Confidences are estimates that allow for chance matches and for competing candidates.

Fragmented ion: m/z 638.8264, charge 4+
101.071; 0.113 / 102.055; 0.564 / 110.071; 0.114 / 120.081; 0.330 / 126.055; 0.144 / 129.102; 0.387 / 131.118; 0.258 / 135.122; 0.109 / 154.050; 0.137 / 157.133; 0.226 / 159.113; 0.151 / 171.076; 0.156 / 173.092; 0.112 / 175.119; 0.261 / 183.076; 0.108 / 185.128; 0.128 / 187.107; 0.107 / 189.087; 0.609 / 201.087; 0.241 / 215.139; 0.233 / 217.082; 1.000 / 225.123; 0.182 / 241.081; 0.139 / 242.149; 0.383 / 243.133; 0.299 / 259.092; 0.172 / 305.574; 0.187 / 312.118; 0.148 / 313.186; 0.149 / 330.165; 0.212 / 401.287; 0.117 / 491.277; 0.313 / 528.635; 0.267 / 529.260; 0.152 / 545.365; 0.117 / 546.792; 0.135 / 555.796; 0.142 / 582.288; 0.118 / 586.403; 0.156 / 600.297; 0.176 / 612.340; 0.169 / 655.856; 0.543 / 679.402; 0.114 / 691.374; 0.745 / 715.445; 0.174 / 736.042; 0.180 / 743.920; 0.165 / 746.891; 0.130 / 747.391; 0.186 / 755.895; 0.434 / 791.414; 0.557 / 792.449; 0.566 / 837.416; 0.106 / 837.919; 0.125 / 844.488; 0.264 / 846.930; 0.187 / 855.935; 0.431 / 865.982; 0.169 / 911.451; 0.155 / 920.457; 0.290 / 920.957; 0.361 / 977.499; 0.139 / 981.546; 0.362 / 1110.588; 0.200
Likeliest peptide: SELQAALEEAEASLEHEEGKILR (99%)
Modified residues: none
Molecular formula: C108H178N30O41
Mass error: -0.0 ppm
Cleavages seen: 18 of 22
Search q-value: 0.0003
Peaks accounted for: 217.082 -> b2; 691.374 -> y12^2; 189.087 -> a2; 102.055 -> immonium E; 791.414 -> y14^2; 655.856 -> y11^2; 755.895 -> y13^2; 855.935 -> y15^2; 242.149 -> int(LQ); 981.546 -> y8; 920.957 -> y16^2 iso1; 491.277 -> y8^2; 243.133 -> int(EL); 920.457 -> y16^2; 844.488 -> y7; 175.119 -> y1; 201.087 -> int(EA); 215.139 -> int(EL-CO); 157.133 -> int(AL-CO); 330.165 -> b3; 1110.588 -> y9; 846.930 -> y15-H2O^2; 747.391 -> y13-H2O^2 iso1; 225.123 -> int(EL-H2O); 600.297 -> b6; 715.445 -> y6; 259.092 -> int(EE); 612.340 -> y10^2; 586.403 -> y5; 911.451 -> y16-H2O^2; 529.260 -> b5; 313.186 -> int(LQA); 555.796 -> y9^2; 241.081 -> int(EE-H2O); 546.792 -> y9-H2O^2; 746.891 -> y13-H2O^2; 185.128 -> int(AL); 582.288 -> b6-H2O; 401.287 -> y3; 110.071 -> immonium H; 101.071 -> immonium Q; 173.092 -> int(EA-CO); 183.076 -> int(EA-H2O)

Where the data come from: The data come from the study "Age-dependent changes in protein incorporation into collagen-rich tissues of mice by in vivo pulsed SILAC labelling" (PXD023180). The origin of the sample is Mus musculus. Sample details: treatment: pulsed SILAC heavy lysine diet. Protein cleavage by trypsin. Fragmentation: HCD.